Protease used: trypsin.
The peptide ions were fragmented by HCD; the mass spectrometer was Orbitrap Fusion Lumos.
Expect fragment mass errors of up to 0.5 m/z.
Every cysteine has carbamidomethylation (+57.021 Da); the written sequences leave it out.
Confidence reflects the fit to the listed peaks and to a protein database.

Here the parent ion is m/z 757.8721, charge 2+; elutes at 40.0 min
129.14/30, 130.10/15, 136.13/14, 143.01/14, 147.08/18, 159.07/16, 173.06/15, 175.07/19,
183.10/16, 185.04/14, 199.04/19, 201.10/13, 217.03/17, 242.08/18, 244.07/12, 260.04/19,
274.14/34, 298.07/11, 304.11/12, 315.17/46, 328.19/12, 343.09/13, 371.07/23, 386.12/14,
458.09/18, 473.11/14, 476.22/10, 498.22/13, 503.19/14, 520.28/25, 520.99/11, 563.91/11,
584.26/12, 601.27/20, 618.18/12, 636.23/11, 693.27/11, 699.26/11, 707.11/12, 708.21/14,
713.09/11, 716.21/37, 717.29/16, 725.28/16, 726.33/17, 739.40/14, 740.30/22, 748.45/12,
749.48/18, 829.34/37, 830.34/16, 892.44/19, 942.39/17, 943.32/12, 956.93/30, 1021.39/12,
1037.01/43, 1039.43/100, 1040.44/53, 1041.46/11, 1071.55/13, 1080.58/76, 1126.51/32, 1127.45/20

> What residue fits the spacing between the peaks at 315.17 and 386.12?
The spacing of 70.95 matches alanine (A), whose residue mass is 71.04.

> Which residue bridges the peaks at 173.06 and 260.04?
Gap of 86.98 observed, consistent with residue mass 87.03 for serine (S).

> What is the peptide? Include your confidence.
GDSESPILDQSAPAK [near certain]

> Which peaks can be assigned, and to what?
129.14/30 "?", 130.10/15 "?", 136.13/14 "?", 143.01/14 "?", 147.08/18 "y1", 159.07/16 "?", 173.06/15 "b2", 175.07/19 "?",
183.10/16 "?", 185.04/14 "?", 199.04/19 "?", 201.10/13 "?", 217.03/17 "?", 242.08/18 "b3-H2O", 244.07/12 "?", 260.04/19 "b3",
274.14/34 "?", 298.07/11 "y3-NH3", 304.11/12 "?", 315.17/46 "y3", 328.19/12 "?", 343.09/13 "?", 371.07/23 "b4-H2O", 386.12/14 "y4",
458.09/18 "b5-H2O", 473.11/14 "y5", 476.22/10 "b5", 498.22/13 "?", 503.19/14 "?", 520.28/25 "y10²⁺", 520.99/11 "?", 563.91/11 "y11²⁺",
584.26/12 "y6-NH3", 601.27/20 "y6", 618.18/12 "?", 636.23/11 "?", 693.27/11 "?", 699.26/11 "y7-NH3", 707.11/12 "?", 708.21/14 "?",
713.09/11 "?", 716.21/37 "y7", 717.29/16 "y7+i", 725.28/16 "?", 726.33/17 "?", 739.40/14 "?", 740.30/22 "?", 748.45/12 "?",
749.48/18 "?", 829.34/37 "y8", 830.34/16 "y8+i", 892.44/19 "?", 942.39/17 "y9", 943.32/12 "y9+i", 956.93/30 "?", 1021.39/12 "?",
1037.01/43 "?", 1039.43/100 "y10", 1040.44/53 "y10+i", 1041.46/11 "?", 1071.55/13 "?", 1080.58/76 "?", 1126.51/32 "y11", 1127.45/20 "y11+i"

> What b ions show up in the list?
b2, b3 and b5.

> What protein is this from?
DSBA-like thioredoxin domain-containing protein (A0A913XFG3), residues 49 to 63.

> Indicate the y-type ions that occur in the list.
y1, y3, y4, y5, y6, y7, y8, y9, y10 and y11.